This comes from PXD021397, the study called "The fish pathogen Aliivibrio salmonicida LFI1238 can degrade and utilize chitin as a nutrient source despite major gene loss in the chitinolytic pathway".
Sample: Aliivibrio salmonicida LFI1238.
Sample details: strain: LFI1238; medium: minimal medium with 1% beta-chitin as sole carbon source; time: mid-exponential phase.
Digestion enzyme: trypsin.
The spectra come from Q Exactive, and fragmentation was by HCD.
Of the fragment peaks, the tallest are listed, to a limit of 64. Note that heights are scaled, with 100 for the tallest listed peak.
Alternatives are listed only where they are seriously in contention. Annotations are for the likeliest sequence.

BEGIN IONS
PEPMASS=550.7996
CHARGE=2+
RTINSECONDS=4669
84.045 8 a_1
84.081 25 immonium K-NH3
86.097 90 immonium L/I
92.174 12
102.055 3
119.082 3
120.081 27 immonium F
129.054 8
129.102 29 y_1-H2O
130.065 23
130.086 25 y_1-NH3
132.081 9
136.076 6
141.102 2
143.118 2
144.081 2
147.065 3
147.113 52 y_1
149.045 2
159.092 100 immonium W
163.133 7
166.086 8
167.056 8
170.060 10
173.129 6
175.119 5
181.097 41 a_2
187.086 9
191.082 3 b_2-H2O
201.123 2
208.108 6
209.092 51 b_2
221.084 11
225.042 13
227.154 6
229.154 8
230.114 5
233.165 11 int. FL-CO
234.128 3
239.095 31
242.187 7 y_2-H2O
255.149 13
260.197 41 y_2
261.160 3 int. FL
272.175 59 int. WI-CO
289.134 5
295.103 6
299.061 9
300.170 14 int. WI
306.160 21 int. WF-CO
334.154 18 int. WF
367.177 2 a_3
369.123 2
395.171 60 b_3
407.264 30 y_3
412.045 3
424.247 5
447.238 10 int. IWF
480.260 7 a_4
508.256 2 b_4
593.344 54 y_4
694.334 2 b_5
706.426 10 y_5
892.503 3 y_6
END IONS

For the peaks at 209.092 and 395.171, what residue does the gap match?
Observed difference: 186.079. Matching residue: tryptophan (W). Residue mass: 186.079.

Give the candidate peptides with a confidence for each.
(pyro)-QPWIWFLK
Reliability: 99%

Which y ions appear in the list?
y1, y2, y3, y4, y5 and y6.

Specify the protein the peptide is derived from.
DUF3549 domain-containing protein (VSAL_I0711, B6EGW9), residues 65 to 72.

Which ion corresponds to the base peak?
Ion immonium W is the peak at m/z 159.092: the immonium ion of tryptophan.

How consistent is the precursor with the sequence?
The expected m/z is 550.8000, making the error -0.8 ppm.